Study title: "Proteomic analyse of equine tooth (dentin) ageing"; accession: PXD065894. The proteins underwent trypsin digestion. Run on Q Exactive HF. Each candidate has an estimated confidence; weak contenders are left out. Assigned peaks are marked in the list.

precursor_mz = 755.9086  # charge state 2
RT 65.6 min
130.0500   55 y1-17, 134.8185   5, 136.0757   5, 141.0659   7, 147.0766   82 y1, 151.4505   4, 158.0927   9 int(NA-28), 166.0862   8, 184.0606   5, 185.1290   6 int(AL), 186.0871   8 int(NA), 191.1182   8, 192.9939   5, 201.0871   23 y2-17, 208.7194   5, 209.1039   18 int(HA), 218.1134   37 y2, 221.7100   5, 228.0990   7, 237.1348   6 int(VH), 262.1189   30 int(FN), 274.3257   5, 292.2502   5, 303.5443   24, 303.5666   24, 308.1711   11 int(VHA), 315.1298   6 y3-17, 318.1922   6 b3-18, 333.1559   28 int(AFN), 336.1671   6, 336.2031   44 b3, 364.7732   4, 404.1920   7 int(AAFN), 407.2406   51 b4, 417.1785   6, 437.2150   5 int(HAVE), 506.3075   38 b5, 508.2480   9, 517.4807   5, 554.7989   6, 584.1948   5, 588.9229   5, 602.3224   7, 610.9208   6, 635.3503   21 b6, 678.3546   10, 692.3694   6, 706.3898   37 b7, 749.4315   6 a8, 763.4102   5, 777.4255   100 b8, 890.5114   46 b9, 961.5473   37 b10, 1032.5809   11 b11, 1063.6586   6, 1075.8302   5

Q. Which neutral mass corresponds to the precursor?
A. With 1.00728 as the proton mass, (m/z − 1.00728) × 2 = 1509.803 Da.

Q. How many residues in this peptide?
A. Peptide length = 15 residues.

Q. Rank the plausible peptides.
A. VVHAVEAALAAFNAQ (very strong, 99%)

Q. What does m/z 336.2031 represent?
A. The peak at m/z 336.2031 is b3: the first 3 residues (VVH), charge 1+.